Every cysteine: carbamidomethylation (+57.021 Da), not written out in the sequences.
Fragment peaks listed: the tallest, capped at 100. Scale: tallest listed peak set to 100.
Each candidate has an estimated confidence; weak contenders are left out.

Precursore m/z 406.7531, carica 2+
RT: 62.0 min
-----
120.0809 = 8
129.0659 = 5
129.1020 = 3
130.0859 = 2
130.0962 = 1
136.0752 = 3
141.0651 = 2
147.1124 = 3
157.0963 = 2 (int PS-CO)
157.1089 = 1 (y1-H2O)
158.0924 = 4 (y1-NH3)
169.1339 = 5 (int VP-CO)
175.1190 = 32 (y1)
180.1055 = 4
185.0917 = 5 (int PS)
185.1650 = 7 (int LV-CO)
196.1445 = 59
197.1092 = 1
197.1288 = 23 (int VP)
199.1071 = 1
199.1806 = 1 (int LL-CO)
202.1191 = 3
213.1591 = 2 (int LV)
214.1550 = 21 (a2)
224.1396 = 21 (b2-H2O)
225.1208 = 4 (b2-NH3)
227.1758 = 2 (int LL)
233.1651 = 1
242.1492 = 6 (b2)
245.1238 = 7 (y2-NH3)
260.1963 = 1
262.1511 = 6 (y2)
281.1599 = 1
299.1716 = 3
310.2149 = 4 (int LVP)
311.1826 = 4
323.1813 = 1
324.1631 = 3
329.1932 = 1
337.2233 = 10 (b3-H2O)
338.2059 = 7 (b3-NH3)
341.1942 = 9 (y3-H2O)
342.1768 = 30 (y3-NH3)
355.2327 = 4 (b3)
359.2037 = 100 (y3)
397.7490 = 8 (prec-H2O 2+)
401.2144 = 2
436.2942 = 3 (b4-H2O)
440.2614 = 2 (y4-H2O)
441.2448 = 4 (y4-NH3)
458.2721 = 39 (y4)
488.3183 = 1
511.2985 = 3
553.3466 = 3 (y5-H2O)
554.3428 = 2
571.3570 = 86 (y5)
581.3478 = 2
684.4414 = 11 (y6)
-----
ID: QLLVPSR 99%
Modifications: none; Formula: C36H65N11O10; Calculated mass: 811.4916 Da; Precursor mass error: +0.1 ppm; Bond coverage: 6 of 6; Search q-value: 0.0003; From protein: RNA-binding protein 39 (RBM39, Q14498); Species: Homo sapiens; Observed mass: 811.492 Da; Specificity: one end was not made by the enzyme; Residues the ladder does not order: none

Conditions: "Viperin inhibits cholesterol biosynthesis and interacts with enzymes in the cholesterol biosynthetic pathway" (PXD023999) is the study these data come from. This one is from Homo sapiens. Recorded for this sample: strain: HEK293T; material: cells; genotype: 3x-FLAG empty vector; treatment: anti-FLAG pull-down; extract: anti-FLAG immunoprecipitation. The proteins had been digested by trypsin. Spectra from Orbitrap Fusion, fragmentation method HCD.